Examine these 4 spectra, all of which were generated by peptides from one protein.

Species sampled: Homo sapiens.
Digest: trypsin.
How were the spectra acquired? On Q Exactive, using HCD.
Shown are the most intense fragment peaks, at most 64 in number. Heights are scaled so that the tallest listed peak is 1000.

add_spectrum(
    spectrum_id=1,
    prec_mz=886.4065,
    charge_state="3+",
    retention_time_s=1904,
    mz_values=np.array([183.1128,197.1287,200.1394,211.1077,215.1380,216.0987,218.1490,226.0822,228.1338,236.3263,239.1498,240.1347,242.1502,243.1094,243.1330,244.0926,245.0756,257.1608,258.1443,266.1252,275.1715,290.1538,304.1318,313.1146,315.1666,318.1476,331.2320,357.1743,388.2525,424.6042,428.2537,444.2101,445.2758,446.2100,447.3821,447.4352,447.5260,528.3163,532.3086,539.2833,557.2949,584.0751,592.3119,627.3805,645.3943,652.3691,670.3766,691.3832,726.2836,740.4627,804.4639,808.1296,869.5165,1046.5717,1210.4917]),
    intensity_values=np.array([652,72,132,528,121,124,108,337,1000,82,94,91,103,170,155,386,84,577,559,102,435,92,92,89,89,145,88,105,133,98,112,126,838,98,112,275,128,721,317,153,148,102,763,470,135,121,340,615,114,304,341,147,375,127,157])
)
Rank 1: LNESDEQHQENEGTNQLVM[+15.9949]GIQK - 99%
Assignments: 200.1394 (a2); 211.1077 (b2-17); 216.0987 (internal-TN); 226.0822 (internal-NE-18); 228.1338 (b2); 242.1502 (internal-QL); 243.1094 (internal-NQ); 244.0926 (internal-NE); 245.0756 (internal-DE); 257.1608 (y2-18); 258.1443 (y2-17); 266.1252 (internal-QH); 275.1715 (y2); 304.1318 (internal-VM[+15.9949]G); 318.1476 (internal-M[+15.9949]GI); 357.1743 (b3); 388.2525 (y3); 428.2537 (y4-17); 444.2101 (b4); 445.2758 (y4); 528.3163 (y5-64); 592.3119 (y5); 627.3805 (y6-64); 691.3832 (y6); 740.4627 (y7-64); 804.4639 (y7); 1046.5717 (y9); 1210.4917 (b10)

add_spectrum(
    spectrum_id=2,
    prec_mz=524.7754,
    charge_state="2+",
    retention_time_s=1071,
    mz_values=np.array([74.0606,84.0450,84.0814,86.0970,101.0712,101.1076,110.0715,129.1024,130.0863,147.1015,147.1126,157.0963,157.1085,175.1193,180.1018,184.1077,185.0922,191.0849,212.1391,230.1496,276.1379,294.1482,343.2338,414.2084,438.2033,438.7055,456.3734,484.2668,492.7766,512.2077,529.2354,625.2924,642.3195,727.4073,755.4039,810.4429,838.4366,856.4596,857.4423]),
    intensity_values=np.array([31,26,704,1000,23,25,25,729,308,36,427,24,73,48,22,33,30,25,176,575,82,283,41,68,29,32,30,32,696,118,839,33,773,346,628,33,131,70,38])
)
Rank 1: RQEDLIM[+15.9949]K - 99%
Assignments: 84.0450 (immonium E-18); 84.0814 (immonium K-17); 86.0970 (immonium L/I); 101.0712 (immonium Q); 101.1076 (immonium K); 129.1024 (y1-18); 130.0863 (y1-17); 147.1126 (y1); 230.1496 (y2-64); 276.1379 (y2-18); 294.1482 (y2); 343.2338 (y3-64); 414.2084 (b3); 492.7766 (prec-64(2+)); 512.2077 (b4-17); 529.2354 (b4); 625.2924 (b5-17); 642.3195 (b5); 727.4073 (a6); 755.4039 (b6); 838.4366 (b7-64)

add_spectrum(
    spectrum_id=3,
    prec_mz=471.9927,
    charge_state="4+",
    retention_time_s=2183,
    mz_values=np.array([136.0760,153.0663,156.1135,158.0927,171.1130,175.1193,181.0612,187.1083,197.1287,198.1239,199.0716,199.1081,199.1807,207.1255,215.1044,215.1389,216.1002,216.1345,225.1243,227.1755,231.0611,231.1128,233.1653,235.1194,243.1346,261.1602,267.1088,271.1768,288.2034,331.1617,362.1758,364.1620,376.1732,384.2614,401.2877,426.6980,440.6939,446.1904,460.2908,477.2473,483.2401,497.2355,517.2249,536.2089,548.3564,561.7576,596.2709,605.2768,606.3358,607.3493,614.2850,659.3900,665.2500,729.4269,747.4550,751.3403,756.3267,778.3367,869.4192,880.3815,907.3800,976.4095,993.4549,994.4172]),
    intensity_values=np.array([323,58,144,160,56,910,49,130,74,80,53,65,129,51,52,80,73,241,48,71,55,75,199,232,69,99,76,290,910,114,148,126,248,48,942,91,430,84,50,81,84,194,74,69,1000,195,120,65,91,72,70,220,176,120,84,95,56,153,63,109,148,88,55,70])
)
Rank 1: SKDDAPHELESQFILR - 99%
Assignments: 158.0927 (y1-17); 175.1193 (y1); 198.1239 (b2-18); 199.1081 (b2-17); 199.1807 (internal-IL-28); 207.1255 (internal-PH-28); 215.1389 (internal-EL-28); 216.1002 (internal-SQ); 216.1345 (b2); 225.1243 (internal-EL-18); 227.1755 (internal-IL); 231.0611 (internal-DD); 233.1653 (internal-FI-28); 235.1194 (internal-PH); 243.1346 (internal-EL); 261.1602 (internal-FI); 267.1088 (internal-HE); 271.1768 (y2-17); 288.2034 (y2); 331.1617 (b3); 364.1620 (internal-PHE); 376.1732 (b7(2+)); 384.2614 (y3-17); 401.2877 (y3); 440.6939 (b8(2+)); 446.1904 (b4); 477.2473 (internal-PHEL); 497.2355 (b9(2+)); 517.2249 (b5); 548.3564 (y4); 561.7576 (b10(2+)); 596.2709 (b6-18); 605.2768 (b11(2+)); 614.2850 (b6); 659.3900 (y5-17); 751.3403 (b7); 880.3815 (b8)

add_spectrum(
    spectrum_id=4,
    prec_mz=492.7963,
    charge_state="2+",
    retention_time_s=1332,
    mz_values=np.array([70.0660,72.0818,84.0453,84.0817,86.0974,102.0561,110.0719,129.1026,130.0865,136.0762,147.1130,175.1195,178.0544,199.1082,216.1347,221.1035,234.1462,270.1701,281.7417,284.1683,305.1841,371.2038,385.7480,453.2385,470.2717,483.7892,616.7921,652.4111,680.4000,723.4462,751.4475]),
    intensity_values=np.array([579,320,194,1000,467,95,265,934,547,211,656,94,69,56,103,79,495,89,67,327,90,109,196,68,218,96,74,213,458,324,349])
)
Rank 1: VDRVPLASK - 99%
Assignments: 70.0660 (immonium P); 72.0818 (immonium V); 84.0817 (immonium K-17); 86.0974 (immonium L/I); 129.1026 (y1-18); 130.0865 (y1-17); 147.1130 (y1); 216.1347 (y2-18); 234.1462 (y2); 284.1683 (b5(2+)); 305.1841 (y3); 371.2038 (b3); 385.7480 (y7(2+)); 453.2385 (b4-17); 470.2717 (b4); 483.7892 (prec-18(2+)); 652.4111 (a6); 680.4000 (b6); 751.4475 (b7)

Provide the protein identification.
Transcription initiation factor TFIID subunit 7 (TAF7, Q15545).

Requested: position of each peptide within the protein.
SKDDAPHELESQFILR (4-19), VDRVPLASK (58-66), LNESDEQHQENEGTNQLVMGIQK (261-283), RQEDLIMK (301-308).

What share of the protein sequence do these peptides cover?
56 of 349 residues (16%).